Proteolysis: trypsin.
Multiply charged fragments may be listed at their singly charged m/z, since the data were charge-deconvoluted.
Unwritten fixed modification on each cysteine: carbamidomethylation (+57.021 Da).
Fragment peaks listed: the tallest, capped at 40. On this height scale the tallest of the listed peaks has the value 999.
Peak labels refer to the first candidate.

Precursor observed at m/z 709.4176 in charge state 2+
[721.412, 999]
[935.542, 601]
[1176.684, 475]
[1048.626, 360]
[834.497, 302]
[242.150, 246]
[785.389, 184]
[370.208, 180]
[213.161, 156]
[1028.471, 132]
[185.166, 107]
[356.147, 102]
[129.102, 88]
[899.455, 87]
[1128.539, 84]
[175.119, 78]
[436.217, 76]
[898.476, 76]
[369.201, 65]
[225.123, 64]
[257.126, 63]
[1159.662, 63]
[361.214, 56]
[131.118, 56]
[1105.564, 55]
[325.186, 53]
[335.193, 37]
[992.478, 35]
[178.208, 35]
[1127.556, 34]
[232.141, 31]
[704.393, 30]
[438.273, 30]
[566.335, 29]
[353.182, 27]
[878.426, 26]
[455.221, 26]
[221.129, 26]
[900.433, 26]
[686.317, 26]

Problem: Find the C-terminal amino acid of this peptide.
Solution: Arginine (R)

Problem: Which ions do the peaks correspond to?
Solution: 175.119: y1 | 232.141: y2 | 369.201: y3 | 721.412: y7 | 834.497: y8 | 935.542: y9 | 1048.626: y10 | 1176.684: y11 | 242.150: b2 | 370.208: b3 | 1159.662: y11-NH3 | 225.123: b2-NH3 | 353.182: b3-NH3 | 566.335: b5-H2O | 257.126: internal-QQ

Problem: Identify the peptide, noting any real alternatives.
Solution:
* IQQLTLPAAIHGR (99%)

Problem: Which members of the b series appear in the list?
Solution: b2 and b3.

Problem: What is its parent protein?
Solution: ATP-dependent RNA helicase (LOC118277479, A0A9R0DG59, Spodoptera frugiperda), residues 213 to 225; number of other genes with the same peptide: 2.

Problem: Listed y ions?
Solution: y1, y2, y3, y7, y8, y9, y10 and y11.

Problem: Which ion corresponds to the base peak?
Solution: m/z: 721.412 | Ion: y7 | Description: the last 7 residues (PAAIHGR), charge 1+